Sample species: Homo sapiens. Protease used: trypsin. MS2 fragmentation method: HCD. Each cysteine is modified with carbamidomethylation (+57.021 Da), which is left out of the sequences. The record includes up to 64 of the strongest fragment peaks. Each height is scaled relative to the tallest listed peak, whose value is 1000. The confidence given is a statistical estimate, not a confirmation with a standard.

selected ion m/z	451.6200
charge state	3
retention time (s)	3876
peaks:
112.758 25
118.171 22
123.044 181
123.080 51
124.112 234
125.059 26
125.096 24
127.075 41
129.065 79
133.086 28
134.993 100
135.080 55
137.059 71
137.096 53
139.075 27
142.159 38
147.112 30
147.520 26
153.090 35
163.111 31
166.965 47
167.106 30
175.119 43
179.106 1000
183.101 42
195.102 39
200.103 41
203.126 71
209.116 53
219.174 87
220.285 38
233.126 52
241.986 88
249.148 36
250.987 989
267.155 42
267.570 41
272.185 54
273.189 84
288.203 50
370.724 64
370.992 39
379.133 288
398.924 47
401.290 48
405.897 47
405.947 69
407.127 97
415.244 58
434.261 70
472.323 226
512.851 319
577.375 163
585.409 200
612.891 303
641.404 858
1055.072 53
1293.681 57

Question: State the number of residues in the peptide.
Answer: The peptide is 13 residues long.

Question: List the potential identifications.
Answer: AGAELRAVLALLR
Confidence in the match: 0.90
Alternatives: nothing close

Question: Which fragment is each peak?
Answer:
b2 129.065
y1 175.119
b3 200.103
y2 288.203
y3 401.290
y4 472.323
y9²⁺ 512.851
y10²⁺ 577.375
y5 585.409
y11²⁺ 612.891
y12²⁺ 641.404